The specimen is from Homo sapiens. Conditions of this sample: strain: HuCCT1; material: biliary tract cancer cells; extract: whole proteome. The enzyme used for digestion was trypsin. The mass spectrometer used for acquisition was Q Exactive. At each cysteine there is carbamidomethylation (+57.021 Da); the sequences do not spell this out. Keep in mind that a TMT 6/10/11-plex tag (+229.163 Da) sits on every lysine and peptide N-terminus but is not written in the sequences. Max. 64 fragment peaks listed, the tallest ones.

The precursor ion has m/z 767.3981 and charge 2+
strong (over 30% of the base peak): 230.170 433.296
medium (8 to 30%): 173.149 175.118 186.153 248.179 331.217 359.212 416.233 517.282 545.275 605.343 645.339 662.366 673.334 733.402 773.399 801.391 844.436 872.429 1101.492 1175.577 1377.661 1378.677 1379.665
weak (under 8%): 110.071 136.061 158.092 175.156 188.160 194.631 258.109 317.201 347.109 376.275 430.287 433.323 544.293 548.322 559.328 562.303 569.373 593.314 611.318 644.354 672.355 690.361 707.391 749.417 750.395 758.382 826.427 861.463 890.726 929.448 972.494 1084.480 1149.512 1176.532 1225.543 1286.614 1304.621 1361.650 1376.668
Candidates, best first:
  Q(deam)GQ(deam)QQAGGDGK (85%)
  Q(deam)GQQ(deam)QAGGDGK (10%)
Positional isomers that this scan does not fully resolve.
Mods: deamidation on Q1 and deamidation on Q3 | Molecular formula: C57[13C]8H106N16[15N]2O24 | Calculated monoisotopic mass: 1532.7836 Da | Intensity explained: 69% | Backbone bonds with an ion: 10 of 10 | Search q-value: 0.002 | Taxon: Homo sapiens | Neutral mass: 1532.782 Da
Ions assigned (top candidate):
intact tag 230.170
int. Q(deam)Q 258.109
a1 331.217
b1 359.212
y1 376.275
b2 416.233
y2 433.296
a3 517.282
b3 545.275
y3 548.322
y4 605.343
y5-H2O 644.354
y5-NH3 645.339
y5 662.366
b4 673.334
y6 733.402
a5 773.399
b5 801.391
y7-NH3 844.436
y7 861.463
b6 872.429
b7 929.448
y8-NH3 972.494
b9-NH3 1084.480
b9 1101.492
y10 1175.577